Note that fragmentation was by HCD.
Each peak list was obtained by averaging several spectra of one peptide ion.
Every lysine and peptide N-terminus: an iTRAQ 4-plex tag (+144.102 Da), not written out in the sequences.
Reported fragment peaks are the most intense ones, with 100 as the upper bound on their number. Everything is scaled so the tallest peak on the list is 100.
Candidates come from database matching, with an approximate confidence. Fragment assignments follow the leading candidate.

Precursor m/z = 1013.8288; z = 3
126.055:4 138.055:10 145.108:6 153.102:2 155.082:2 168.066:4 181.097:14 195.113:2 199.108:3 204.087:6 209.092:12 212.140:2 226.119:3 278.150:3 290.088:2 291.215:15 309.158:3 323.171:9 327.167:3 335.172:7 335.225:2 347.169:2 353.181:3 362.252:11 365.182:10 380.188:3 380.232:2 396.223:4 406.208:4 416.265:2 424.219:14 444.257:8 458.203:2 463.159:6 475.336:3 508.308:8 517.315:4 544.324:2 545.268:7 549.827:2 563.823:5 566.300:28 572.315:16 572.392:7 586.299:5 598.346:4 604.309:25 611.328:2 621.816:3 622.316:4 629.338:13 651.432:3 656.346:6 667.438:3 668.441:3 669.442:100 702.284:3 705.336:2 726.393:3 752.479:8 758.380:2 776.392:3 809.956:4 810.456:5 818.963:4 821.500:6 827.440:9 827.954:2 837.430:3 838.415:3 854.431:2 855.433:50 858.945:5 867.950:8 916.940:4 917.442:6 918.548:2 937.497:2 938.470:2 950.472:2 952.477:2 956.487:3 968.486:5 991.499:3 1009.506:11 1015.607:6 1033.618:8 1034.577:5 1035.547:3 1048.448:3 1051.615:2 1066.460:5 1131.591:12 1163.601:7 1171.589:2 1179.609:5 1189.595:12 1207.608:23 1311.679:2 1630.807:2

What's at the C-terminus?
K, that is, lysine.

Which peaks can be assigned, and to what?
291.215  y1
362.252  y2
475.336  y3
572.392  y4
669.442  y5
335.225  y5^2+
1131.591  y9
566.300  y9^2+
705.336  y11^2+
916.940  y15^2+
444.257  b3
572.315  b4
629.338  b5
726.393  b6
855.433  b7
1009.506  b9
1207.608  b11
1630.807  b15
752.479  y6-H3PO4
1033.618  y9-H3PO4
517.315  y9-H3PO4^2+
1311.679  y11-H3PO4
656.346  y11-H3PO4^2+
867.950  y15-H3PO4^2+
611.328  b5-H2O
837.430  b7-H2O
991.499  b9-H2O
1189.595  b11-H2O
416.265  a3
544.324  a4
827.440  a7
1179.609  a11
155.082  internal GP
181.097  internal PT-H2O
195.113  internal PP
199.108  internal PT
226.119  internal PQ
309.158  internal PQT-H2O
323.171  internal PPQ
327.167  internal PQT
353.181  internal PGPT
424.219  internal TPPQ
463.159  internal T(ph)PPS
622.316  internal PTPPQT
702.284  internal PPQTPT(ph)
145.108  cleaved tag
917.442  y15^2+ iso1

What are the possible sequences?
LGEQGPEPGPTPPQTPT(ph)PPST(ph)PPLAK
Chance of being right: 0.90
Alternative assignments: LGEQGPEPGPTPPQTPT(ph)PPS(ph)TPPLAK - 0.05
Positional isomers that this scan does not fully resolve.

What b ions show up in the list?
b3, b4, b5, b6, b7, b9, b11 and b15.

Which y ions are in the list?
y1, y2, y3, y4, y5, y9, y11 and y15.

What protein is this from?
Rho GTPase-activating protein 17 (Arhgap17, Q3UIA2), residues 720 to 745.